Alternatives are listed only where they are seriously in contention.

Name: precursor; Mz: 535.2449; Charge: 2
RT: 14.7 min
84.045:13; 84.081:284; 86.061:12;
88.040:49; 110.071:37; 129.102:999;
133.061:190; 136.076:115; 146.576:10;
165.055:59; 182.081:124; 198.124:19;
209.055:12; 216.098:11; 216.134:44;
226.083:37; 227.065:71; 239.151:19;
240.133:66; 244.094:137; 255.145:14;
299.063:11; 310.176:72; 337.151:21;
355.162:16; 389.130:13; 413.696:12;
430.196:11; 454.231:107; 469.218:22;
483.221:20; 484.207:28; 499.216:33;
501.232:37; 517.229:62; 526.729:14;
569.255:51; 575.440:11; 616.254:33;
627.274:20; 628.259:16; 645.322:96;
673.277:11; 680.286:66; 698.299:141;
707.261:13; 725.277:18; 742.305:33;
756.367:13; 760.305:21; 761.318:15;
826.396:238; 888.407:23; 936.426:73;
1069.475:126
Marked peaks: 84.045 is Imm-E-H2O, 84.081 is Imm-K-NH3, 88.040 is a1, 136.076 is Imm-Y, 182.081 is y1, 198.124 is internal SK-H2O, 216.098 is a2, 216.134 is internal SK, 226.083 is b2-H2O, 227.065 is b2-NH3, 244.094 is b2, 310.176 is y2, 355.162 is b3-NH3, 389.130 is internal EDGS, 413.696 is y7 2+, 430.196 is internal KEDG, 454.231 is y4, 469.218 is y8-NH3 2+, 483.221 is b4-H2O, 484.207 is b4-NH3, 501.232 is b4, 526.729 is precursor-NH3 2+, 569.255 is y5, 616.254 is b5, 673.277 is b6, 680.286 is y6-H2O, 698.299 is y6, 742.305 is b7-H2O, 760.305 is b7, 826.396 is y7, 888.407 is b8, 1069.475 is precursor
Likeliest peptide: DQKEDGSKY [almost certain]
PTMs: none
Monoisotopic mass: 1068.4724 Da
Mass error: +2.7 ppm
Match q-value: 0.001
Protein match: Activity-dependent neuroprotector homeobox protein (ADNP, Q9H2P0)
Protein's organism: Homo sapiens
Stretches of unproven order: D1-Q2

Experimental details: Sample species: Homo sapiens. Conditions of this sample: extract: MHC class I immunoprecipitated peptides. No enzymatic digestion preceded the measurement of these peptides. Measured on orbitrap.